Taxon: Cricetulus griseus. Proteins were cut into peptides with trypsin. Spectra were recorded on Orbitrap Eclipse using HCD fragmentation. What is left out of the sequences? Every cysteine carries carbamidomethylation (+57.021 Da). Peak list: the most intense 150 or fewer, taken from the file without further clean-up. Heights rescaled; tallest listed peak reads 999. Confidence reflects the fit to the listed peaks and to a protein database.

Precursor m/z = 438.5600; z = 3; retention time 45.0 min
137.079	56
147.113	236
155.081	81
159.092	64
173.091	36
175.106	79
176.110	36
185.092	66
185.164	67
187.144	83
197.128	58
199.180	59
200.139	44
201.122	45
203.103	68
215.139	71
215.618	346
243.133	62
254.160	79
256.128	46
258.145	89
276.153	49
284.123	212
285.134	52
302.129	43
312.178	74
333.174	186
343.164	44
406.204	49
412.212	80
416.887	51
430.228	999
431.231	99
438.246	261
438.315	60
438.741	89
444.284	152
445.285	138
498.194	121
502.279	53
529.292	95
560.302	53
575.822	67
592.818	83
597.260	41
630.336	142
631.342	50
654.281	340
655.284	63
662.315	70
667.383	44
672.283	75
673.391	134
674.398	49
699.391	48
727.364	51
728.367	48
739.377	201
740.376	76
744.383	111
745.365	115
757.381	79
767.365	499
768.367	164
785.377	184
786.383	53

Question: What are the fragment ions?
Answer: 147.113 = y1 +K; 276.153 = y2 +E; 333.174 = y3 +G; 430.228 = y4 +P; 215.618 = y4++; 529.292 = y5 +V; 699.391 = y7 +GL; 592.818 = y11++; 672.283 = b6; 785.377 = b7 +L; 258.145 = y2-H2O; 412.212 = y4-H2O; 498.194 = b4-H2O; 597.260 = b5-H2O; 654.281 = b6-H2O; 767.365 = b7-H2O; 757.381 = a7; 155.081 = PG internal; 197.128 = VP internal; 284.123 = PGE internal; 431.231 = y4 iso1; 655.284 = b6-H2O iso1; 768.367 = b7-H2O iso1; 786.383 = b7 iso1

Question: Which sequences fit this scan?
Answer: EDDRVGLVPGEK (secure)

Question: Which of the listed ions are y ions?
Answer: y1, y2, y3, y4, y5, y7 and y11.

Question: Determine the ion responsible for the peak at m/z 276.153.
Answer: Ion: y2. m/z: 276.153. Corresponds to the last 2 residues (EK), charge 1+.

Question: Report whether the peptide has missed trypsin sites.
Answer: Yes, 1; the enzyme did not cut after R4.

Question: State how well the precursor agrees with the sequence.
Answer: Expected m/z 438.5614; deviation -3.1 ppm.